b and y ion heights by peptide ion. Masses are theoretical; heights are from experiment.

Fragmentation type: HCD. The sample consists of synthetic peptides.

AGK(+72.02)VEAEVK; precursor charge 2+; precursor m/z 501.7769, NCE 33
MZ 129.066 intensity 0.09 id b2
MZ 147.113 intensity 0.46 id y1
MZ 246.181 intensity 0.51 id y2
MZ 329.182 intensity 0.78 id b3
MZ 375.224 intensity 0.06 id y3
MZ 428.250 intensity 0.04 id b4
MZ 437.748 intensity 0.15 id y7^2
MZ 446.261 intensity 0.20 id y4
MZ 466.258 intensity 0.03 id y8^2
MZ 557.293 intensity 0.12 id b5
MZ 575.304 intensity 0.49 id y5
MZ 674.372 intensity 1.00 id y6
MZ 874.488 intensity 0.13 id y7
MZ 931.509 intensity 0.11 id y8

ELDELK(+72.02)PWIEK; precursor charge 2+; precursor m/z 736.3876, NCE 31
MZ 147.113 intensity 0.34 id y1
MZ 243.134 intensity 0.18 id b2
MZ 276.155 intensity 0.24 id y2
MZ 358.161 intensity 0.28 id b3
MZ 389.239 intensity 0.20 id y3
MZ 487.203 intensity 0.08 id b4
MZ 575.319 intensity 0.12 id y4
MZ 600.288 intensity 0.06 id b5
MZ 672.372 intensity 1.00 id y5
MZ 800.404 intensity 0.01 id b6
MZ 872.488 intensity 0.38 id y6
MZ 985.572 intensity 0.15 id y7
MZ 1083.536 intensity 0.02 id b8
MZ 1114.614 intensity 0.01 id y8
MZ 1196.620 intensity 0.03 id b9
MZ 1229.641 intensity 0.19 id y9

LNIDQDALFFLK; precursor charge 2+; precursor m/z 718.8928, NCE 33
MZ 147.113 intensity 0.21 id y1
MZ 228.134 intensity 1.00 id b2
MZ 260.197 intensity 0.16 id y2
MZ 341.218 intensity 0.05 id b3
MZ 407.265 intensity 0.29 id y3
MZ 456.245 intensity 0.05 id b4
MZ 554.334 intensity 0.28 id y4
MZ 662.351 intensity 0.05 id y11^2
MZ 667.418 intensity 0.09 id y5
MZ 738.455 intensity 0.15 id y6
MZ 853.482 intensity 0.20 id y7
MZ 981.540 intensity 0.19 id y8
MZ 1096.567 intensity 0.53 id y9
MZ 1209.651 intensity 0.24 id y10
MZ 1323.694 intensity 0.09 id y11

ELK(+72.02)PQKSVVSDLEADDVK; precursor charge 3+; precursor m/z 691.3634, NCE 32
MZ 147.113 intensity 1.00 id y1
MZ 243.134 intensity 0.42 id b2
MZ 246.181 intensity 0.25 id y2
MZ 361.208 intensity 0.35 id y3
MZ 395.203 intensity 0.06 id y7^2
MZ 398.732 intensity 0.02 id b6^2
MZ 442.248 intensity 0.32 id b7^2
MZ 452.717 intensity 0.04 id y8^2
MZ 476.235 intensity 0.33 id y4
MZ 496.233 intensity 0.02 id y9^2
MZ 541.316 intensity 0.05 id b9^2
MZ 545.767 intensity 0.04 id y10^2
MZ 547.272 intensity 0.47 id y5
MZ 584.832 intensity 0.01 id b10^2
MZ 642.346 intensity 0.09 id b11^2
MZ 668.361 intensity 0.13 id b5
MZ 676.315 intensity 0.60 id y6
MZ 702.864 intensity 0.01 id y13^2
MZ 763.409 intensity 0.02 id b13^2
MZ 789.399 intensity 0.51 id y7
MZ 796.456 intensity 0.16 id b6
MZ 815.420 intensity 0.01 id y15^2
MZ 856.441 intensity 0.06 id b15^2
MZ 883.488 intensity 0.28 id b7
MZ 904.426 intensity 0.37 id y8
MZ 963.489 intensity 0.05 id b17^2
MZ 982.557 intensity 0.30 id b8
MZ 991.458 intensity 0.99 id y9
MZ 1081.625 intensity 0.04 id b9
MZ 1090.526 intensity 0.74 id y10
MZ 1189.595 intensity 0.01 id y11
MZ 1276.627 intensity 0.09 id y12
MZ 1283.684 intensity 0.07 id b11